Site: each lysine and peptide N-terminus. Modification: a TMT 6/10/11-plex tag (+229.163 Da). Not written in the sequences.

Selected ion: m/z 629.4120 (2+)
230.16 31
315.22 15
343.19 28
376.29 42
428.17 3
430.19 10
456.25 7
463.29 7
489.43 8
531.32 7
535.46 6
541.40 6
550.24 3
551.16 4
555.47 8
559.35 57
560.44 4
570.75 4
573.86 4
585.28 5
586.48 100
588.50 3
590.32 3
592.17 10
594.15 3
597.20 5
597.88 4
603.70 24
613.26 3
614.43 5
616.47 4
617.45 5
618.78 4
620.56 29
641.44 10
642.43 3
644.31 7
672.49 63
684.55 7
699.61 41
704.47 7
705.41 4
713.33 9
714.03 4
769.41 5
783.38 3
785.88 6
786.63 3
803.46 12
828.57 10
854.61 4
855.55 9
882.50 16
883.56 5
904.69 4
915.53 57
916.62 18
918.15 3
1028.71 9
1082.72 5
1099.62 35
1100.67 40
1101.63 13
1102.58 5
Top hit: ISELPLK (firm)
Molecular formula: C53[13C]8H106N10[15N]2O15 | Monoisotopic mass: 1256.8110 Da | Intensity explained: 60% | Cleavages seen: 6 of 6 | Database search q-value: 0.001 | Species: Homo sapiens | Precursor neutral mass: 1256.809 Da | Residues whose order the peaks leave open: none
Annotated peaks: 315.22 -> a1; 343.19 -> b1; 376.29 -> y1; 430.19 -> b2; 489.43 -> y2; 531.32 -> a3; 541.40 -> b3-H2O; 559.35 -> b3; 560.44 -> b3+i; 586.48 -> y3; 620.56 -> prec-H2O^2; 672.49 -> b4; 699.61 -> y4; 769.41 -> b5; 828.57 -> y5; 854.61 -> a6; 882.50 -> b6; 883.56 -> b6+i; 915.53 -> y6; 916.62 -> y6+i

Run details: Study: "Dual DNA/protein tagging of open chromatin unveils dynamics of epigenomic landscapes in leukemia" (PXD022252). Source organism: Homo sapiens. Sample conditions: material: nuclear lysate; extract: streptavidin enrichment of biotin-tagged chromatin proteins. The peptides result from digestion with trypsin. Fragment spectra were generated by CID and measured on LTQ Orbitrap. Fragment masses are of low resolution, good to about 0.5 m/z.